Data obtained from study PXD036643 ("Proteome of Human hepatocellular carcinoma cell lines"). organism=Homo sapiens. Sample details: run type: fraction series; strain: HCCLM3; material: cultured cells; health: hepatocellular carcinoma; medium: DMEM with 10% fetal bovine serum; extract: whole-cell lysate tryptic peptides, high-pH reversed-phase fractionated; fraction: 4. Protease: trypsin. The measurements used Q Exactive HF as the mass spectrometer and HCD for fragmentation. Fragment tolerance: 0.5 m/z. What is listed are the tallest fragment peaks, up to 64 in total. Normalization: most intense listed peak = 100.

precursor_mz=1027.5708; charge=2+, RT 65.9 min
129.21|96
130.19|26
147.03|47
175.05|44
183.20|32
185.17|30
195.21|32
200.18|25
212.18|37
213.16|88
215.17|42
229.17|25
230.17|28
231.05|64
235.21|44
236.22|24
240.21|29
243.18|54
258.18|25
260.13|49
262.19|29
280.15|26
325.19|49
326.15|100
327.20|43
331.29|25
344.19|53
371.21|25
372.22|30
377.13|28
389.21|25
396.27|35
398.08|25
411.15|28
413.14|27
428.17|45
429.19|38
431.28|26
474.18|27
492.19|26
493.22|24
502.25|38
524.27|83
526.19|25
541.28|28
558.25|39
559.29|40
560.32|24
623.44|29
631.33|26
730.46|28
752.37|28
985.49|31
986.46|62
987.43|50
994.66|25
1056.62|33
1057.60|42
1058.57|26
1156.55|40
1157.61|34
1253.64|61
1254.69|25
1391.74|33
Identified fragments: 326.15 = b3-H2O | 231.05 = b2 | 1253.64 = y11 | 344.19 = b3 | 260.13 = y2 | 147.03 = y1 | 1156.55 = y10 | 502.25 = y4 | 1157.61 = y10 isotope | 372.22 = y3-NH3 | 730.46 = y6 | 631.33 = y5 | 526.19 = b5-H2O | 1254.69 = y11 isotope | 389.21 = y3 | 371.21 = y3-H2O
Rank 1: ETLLSEKPNLAQVELELK (prob. 0.99)
Elemental formula: C91H156N22O31; Theoretical neutral mass: 2053.1307 Da; Share of listed intensity explained: 28%; Bond coverage: 10 of 17; Taxon: Homo sapiens; Measured neutral mass: 2053.127 Da; Order not fixed by the main ion series: E1-T2, L4-K7, N9-Q12